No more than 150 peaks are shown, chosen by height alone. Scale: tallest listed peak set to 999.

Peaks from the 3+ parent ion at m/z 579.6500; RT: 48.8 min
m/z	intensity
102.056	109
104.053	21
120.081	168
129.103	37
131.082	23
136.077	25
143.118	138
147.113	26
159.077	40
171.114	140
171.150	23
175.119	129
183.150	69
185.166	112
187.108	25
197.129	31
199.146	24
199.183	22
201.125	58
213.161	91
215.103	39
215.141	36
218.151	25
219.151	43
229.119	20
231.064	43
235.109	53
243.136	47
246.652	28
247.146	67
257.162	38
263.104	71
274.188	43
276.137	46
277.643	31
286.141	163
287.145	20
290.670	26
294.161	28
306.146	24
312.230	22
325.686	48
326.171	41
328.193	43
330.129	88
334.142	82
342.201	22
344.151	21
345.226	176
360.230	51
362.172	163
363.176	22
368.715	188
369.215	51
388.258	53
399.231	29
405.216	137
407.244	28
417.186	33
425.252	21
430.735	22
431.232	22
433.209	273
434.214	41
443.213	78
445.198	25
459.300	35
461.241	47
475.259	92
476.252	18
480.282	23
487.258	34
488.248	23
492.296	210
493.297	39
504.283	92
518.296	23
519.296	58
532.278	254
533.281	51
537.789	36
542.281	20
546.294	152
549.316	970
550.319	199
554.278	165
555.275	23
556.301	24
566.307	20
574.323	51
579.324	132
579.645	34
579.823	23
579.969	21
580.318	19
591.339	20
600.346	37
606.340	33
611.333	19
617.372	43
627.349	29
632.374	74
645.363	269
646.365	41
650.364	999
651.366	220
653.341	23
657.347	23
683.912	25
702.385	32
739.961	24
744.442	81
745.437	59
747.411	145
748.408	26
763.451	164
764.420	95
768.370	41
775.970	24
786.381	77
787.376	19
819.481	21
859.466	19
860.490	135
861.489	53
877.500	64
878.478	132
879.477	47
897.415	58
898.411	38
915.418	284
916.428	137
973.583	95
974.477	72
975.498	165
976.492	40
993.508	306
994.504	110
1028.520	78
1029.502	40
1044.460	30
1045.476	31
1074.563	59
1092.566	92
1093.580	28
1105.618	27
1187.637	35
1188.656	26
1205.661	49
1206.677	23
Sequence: VADFVLVDDLTGFAVR
ID confidence: 99%
Mods: none | Elemental formula: C80H125N19O24 | Calculated mass: 1735.9145 Da | Error: +7.9 ppm | Bonds covered: 14 of 15 | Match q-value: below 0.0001 | Source protein: Adenine deaminase (ade, Q72EX7) | Residues: 326-341 | Order not shown by the fragments: V1-A2
What each peak is: 120.081: Imm-F, 131.082: internal TG-28, 143.118: a2, 159.077: internal TG, 171.114: b2, 175.119: y1, 185.166: internal VL-28, 187.108: internal VD-28, 197.129: internal LT-18, 201.125: internal DL-28, 213.161: internal VL, 215.103: internal VD, 215.141: internal LT, 219.151: internal FV-28, 229.119: internal DL, 231.064: internal DD, 235.109: internal DF-28, 246.652: y4^2+, 247.146: internal FV, 257.162: y2-17, 263.104: internal DF, 274.188: y2, 276.137: internal GFA, 286.141: b3, 287.145: b3 13C, 306.146: internal TGF, 312.230: internal VLV, 325.686: y6^2+, 330.129: internal VDD, 334.142: internal ADF, 345.226: y3, 360.230: internal FVL, 362.172: internal DFV, 363.176: internal DFV 13C, 405.216: a4, 430.735: y8-18^2+, 431.232: y8-17^2+, 433.209: b4, 434.214: b4 13C, 443.213: internal LVDD, 445.198: internal DDLT, 459.300: internal FVLV, 475.259: internal DFVL, 488.248: y9-18^2+, 492.296: y4, 493.297: y4 13C, 504.283: a5, 532.278: b5, 533.281: b5 13C, 537.789: y10-18^2+, 549.316: y5, 550.319: y5 13C, 579.645: prec^3+, 617.372: a6, 627.349: b6-18, 645.363: b6, 646.365: b6 13C, 650.364: y6, 651.366: y6 13C, 763.451: y7, 859.466: b8, 878.478: y8, 879.477: y8 13C, 974.477: b9, 975.498: y9-18, 993.508: y9, 994.504: y9 13C, 1074.563: y10-18, 1092.566: y10, 1187.637: y11-18, 1205.661: y11

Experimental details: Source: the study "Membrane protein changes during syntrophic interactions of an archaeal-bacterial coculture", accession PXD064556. Species in the dataset: Nitratidesulfovibrio vulgaris str. Hildenborough and Methanococcus maripaludis S2. Sample details: material: whole cells; medium: CCMA medium, anaerobic, 37 °C; time: stationary phase. Digestion of the proteins employed trypsin. Spectra were acquired by HCD fragmentation; the instrument was Orbitrap Exploris 480.